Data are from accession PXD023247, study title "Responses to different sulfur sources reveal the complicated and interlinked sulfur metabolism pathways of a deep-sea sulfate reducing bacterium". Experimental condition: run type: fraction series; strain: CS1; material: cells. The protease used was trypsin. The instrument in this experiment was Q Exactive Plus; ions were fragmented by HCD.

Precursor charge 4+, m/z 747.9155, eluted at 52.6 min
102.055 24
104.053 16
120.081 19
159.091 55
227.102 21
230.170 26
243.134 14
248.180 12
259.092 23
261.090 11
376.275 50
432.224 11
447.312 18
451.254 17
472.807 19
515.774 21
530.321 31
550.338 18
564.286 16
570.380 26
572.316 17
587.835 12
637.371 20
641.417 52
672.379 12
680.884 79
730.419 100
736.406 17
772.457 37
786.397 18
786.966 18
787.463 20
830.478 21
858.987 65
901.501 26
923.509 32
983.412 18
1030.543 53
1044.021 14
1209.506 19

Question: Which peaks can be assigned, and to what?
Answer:
y11 2+: 730.419
y10 2+: 680.884
y14 2+: 858.987
b7: 1030.543
b4: 641.417
y1: 376.275
b5: 772.457
y15 2+: 923.509
y7 2+: 530.321
b3: 570.380
tag ion: 230.170
b6: 901.501
E immonium: 102.055
int(EE): 259.092
y13 2+: 830.478
y9 2+: 637.371
y12 2+ iso1: 787.463
y6 2+: 472.807
y12 2+: 786.966
M immonium: 104.053
int(EL): 243.134
y8 2+: 587.835
int(ME): 261.090

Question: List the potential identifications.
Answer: [TMT6plex]-QLVAMEELEGSLVSVDDRPTTIK[TMT6plex]
Chance of being right: 0.99

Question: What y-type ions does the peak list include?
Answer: y1, y6, y7, y8, y9, y10, y11, y12, y13, y14 and y15.